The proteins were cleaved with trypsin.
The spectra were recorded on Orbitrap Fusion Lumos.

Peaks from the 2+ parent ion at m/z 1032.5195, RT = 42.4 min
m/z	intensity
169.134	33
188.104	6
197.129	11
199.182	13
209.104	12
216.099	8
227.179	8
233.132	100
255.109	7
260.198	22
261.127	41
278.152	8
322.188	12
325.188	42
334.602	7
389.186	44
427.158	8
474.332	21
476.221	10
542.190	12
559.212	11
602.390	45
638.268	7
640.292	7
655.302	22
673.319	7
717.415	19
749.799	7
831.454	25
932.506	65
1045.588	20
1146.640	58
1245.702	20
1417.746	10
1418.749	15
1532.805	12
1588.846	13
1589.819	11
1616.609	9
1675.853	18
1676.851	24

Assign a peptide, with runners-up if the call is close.
M[Oxidation]IQSGNGDVTITNDGATILK (prob. 0.99)

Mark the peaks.
188.10 QS-CO internal, 197.13 b2-CH4SO, 216.10 QS internal, 233.13 a2, 260.20 y2, 261.13 b2, 325.19 b3-CH4SO, 389.19 b3, 474.33 y4, 476.22 b4, 602.39 y6, 717.42 y7, 831.45 y8, 932.51 y9, 1045.59 y10, 1146.64 y11, 1245.70 y12, 1417.75 y14, 1418.75 y14+i, 1675.85 y17, 1676.85 y17+i

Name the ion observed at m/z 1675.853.
At m/z 1675.853: y17, corresponding to the last 17 residues (SGNGDVTITNDGATILK), charge 1+.

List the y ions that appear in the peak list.
y2, y4, y6, y7, y8, y9, y10, y11, y12, y14 and y17.